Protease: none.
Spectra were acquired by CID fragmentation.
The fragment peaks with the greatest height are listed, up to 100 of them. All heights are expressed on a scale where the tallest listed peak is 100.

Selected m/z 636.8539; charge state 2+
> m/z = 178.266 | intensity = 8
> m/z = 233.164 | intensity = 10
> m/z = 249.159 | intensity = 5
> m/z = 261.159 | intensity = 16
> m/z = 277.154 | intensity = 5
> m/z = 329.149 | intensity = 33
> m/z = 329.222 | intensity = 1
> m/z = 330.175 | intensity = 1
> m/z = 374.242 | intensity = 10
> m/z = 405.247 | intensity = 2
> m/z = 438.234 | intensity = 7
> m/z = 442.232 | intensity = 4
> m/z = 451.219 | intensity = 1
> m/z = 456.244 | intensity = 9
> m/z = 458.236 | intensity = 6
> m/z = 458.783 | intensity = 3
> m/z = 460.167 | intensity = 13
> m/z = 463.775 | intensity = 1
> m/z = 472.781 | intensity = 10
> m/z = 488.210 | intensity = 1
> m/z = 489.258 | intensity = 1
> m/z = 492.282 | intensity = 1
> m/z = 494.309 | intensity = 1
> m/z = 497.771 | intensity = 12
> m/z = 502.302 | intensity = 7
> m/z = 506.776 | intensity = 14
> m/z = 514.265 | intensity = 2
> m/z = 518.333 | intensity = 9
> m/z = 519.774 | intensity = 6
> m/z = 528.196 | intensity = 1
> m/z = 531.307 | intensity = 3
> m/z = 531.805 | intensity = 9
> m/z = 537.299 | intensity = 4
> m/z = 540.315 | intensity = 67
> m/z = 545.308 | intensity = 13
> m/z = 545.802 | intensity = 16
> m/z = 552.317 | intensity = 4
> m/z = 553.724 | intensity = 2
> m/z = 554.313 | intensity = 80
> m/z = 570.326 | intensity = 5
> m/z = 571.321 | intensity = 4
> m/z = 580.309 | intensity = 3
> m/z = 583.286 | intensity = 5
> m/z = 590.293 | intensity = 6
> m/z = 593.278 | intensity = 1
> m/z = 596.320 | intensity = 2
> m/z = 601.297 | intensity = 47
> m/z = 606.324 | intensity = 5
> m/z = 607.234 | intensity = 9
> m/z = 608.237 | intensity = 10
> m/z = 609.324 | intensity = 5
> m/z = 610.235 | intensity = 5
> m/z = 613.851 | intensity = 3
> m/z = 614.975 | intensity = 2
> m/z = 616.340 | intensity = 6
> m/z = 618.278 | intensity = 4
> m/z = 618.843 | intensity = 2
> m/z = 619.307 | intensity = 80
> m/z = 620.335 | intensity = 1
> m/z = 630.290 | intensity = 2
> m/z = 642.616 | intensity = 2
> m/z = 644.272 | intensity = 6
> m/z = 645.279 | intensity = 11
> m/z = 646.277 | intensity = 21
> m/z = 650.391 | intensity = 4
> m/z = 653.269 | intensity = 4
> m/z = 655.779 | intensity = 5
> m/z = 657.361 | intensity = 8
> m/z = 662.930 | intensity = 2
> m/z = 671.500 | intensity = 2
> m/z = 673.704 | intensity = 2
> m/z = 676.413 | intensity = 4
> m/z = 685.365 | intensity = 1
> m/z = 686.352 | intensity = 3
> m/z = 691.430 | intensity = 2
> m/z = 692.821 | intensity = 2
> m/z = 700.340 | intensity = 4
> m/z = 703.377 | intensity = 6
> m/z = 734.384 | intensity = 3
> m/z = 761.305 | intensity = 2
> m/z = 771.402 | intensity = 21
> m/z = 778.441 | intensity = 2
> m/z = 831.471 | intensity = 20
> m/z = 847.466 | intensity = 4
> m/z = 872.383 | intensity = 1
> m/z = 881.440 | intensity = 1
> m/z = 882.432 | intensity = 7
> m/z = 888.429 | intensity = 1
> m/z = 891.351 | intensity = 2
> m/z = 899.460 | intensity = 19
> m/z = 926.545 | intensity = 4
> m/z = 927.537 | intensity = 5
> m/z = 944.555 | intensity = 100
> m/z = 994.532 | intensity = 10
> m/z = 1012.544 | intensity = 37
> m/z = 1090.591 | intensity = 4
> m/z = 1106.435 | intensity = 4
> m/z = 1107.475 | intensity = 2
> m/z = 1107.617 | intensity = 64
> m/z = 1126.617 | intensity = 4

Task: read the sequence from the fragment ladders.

The precursor m/z of 636.8539 at charge 2+ translates to a neutral mass of 1271.693 Da.

y ladder, starting at 19.018 for water plus a proton, read from the C-terminus:
y2 329.149: +310.131 = a gap, perhaps F + Y
y3 442.232: +113.083 = L/I
y4 570.326: +128.094 = K
y5 657.361: +87.035 = S
y6 771.402: +114.041 = N
y7 899.460: +128.058 = Q
y8 1012.544: +113.084 = L/I
Beyond the last y ion, up to the whole peptide (MH+): 260.16 = a gap, perhaps F + L/I

Start at 1.007 (a proton) and follow the b series from the N-terminus:
b2 261.159: +260.152 = a gap, perhaps F + L/I
b3 374.242: +113.083 = L/I
b4 502.302: +128.060 = Q
b5 616.340: +114.038 = N
b6 703.377: +87.037 = S
b7 831.471: +128.094 = K
b8 944.555: +113.084 = L/I
b9 1107.617: +163.062 = Y
Subtracting water and the last b ion from MH+: 147.07 = F

Combined: {260.152}LQNSKLYF. These steps give only the mass of each gap. L is written for L/I.

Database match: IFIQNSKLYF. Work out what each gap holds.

Gap 260.152 -> IF (260.152)
Whole peptide: calculated 1271.691 Da, measured 1271.693.

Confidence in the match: very high
What each peak is:
* 233.164 = a2
* 249.159 = int. LY-CO
* 261.159 = b2
* 277.154 = int. LY
* 329.149 = y2
* 330.175 = int. NSK
* 374.242 = b3
* 405.247 = int. KLY
* 442.232 = y3
* 458.236 = int. QNSK
* 463.775 = b8-H2O(2+)
* 472.781 = b8(2+)
* 492.282 = int. SKLY
* 497.771 = y8-H2O(2+)
* 502.302 = b4
* 506.776 = y8(2+)
* 545.308 = b9-H2O(2+)
* 545.802 = b9-NH3(2+)
* 552.317 = y4-H2O
* 554.313 = b9(2+)
* 570.326 = y4
* 580.309 = y9(2+)
* 616.340 = b5
* 657.361 = y5
* 685.365 = b6-H2O
* 686.352 = b6-NH3
* 703.377 = b6
* 771.402 = y6
* 831.471 = b7
* 882.432 = y7-NH3
* 899.460 = y7
* 926.545 = b8-H2O
* 927.537 = b8-NH3
* 944.555 = b8
* 994.532 = y8-H2O
* 1012.544 = y8
* 1090.591 = b9-NH3
* 1107.617 = b9